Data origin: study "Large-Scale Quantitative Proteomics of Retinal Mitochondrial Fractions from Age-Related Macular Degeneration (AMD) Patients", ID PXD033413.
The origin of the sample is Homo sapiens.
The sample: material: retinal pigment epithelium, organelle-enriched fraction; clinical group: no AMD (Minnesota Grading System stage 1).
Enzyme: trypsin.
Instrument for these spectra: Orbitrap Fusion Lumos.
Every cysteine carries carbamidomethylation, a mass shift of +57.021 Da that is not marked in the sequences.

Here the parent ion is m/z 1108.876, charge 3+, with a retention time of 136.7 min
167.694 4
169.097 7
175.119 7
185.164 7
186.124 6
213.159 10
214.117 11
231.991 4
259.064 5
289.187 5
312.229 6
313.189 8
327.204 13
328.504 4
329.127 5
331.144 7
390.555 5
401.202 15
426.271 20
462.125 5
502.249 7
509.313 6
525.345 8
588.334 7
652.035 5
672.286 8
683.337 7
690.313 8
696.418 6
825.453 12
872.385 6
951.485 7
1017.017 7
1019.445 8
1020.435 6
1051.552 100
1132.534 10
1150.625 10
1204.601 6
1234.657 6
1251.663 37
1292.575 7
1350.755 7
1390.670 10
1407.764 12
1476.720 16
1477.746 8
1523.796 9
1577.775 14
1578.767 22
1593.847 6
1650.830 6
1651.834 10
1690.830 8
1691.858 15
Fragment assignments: 169.097 -> int PA, 175.119 -> y_1, 329.127 -> int CPA, 331.144 -> b_3, 401.202 -> int EGLT, 696.418 -> y_6, 825.453 -> y_7, 872.385 -> b_8, 1017.017 -> y_20++, 1019.445 -> b_9, 1051.552 -> y_9, 1132.534 -> b_10, 1150.625 -> y_10, 1234.657 -> y_11-NH3, 1251.663 -> y_11, 1292.575 -> b_11, 1350.755 -> y_12, 1407.764 -> y_13, 1577.775 -> y_29++, 1593.847 -> y_15, 1650.830 -> y_16, 1651.834 -> y_16 isotope
Potential peptides: {"LGCEDSPIFICPALTGAN[Deamidated]GVTVPEEGLTLHR": "95%"}
Chemical formula: C144H230N38O48S2 | Intensity explained: 53% | Bond coverage: 16 of 30 | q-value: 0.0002 | Protein: Butyrophilin subfamily 2 member A1 (BTN2A1, Q7KYR7) | Position in protein: 490-520 | Organism: Homo sapiens | Order not fixed by the main ion series: L1-G2, E4-I8, P12-T15, A17-N18, P23-E24, G26-H30